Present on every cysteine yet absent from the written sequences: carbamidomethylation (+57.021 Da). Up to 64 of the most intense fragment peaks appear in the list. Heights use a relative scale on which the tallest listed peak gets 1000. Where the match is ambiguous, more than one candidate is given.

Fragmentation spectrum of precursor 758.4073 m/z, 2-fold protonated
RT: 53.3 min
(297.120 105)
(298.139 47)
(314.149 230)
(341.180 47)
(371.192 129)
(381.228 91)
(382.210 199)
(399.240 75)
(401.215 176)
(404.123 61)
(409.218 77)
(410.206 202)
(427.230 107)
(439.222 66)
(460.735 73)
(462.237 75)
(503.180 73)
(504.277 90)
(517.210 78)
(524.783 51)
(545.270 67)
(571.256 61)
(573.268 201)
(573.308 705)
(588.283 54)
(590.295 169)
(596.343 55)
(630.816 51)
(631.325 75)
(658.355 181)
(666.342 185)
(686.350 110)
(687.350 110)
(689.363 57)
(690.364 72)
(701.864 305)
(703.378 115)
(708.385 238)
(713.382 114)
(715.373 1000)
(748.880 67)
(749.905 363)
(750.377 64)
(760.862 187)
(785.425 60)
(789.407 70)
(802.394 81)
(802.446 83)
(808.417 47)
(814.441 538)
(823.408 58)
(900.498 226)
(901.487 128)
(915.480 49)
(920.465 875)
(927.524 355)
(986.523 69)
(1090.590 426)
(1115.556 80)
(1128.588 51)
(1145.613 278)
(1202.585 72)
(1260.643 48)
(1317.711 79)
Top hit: IAADPKPDLFWSR
Certainty: 99%
Mods: none; Formula: C71H106N18O19; Calculated monoisotopic mass: 1514.7882 Da; Error: +7.8 ppm; Bond coverage: 8 of 12; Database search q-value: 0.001; Neutral mass: 1514.800 Da
What each peak is: 708.385 [y5] | 823.408 [y6] | 920.465 [y7] | 460.735 [y7^2+] | 524.783 [y8^2+] | 1145.613 [y9] | 573.308 [y9^2+] | 1260.643 [y10] | 630.816 [y10^2+] | 666.342 [y11^2+] | 701.864 [y12^2+] | 371.192 [b4] | 596.343 [b6] | 808.417 [b8] | 690.364 [y5-18] | 1128.588 [y9-17] | 341.180 [int DPK]

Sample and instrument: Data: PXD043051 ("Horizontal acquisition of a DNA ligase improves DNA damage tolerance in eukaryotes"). The material is from Adineta vaga. Recorded for this sample: material: whole animal soluble protein extract. Proteolysis was carried out with trypsin. Instrument used: timsTOF Pro.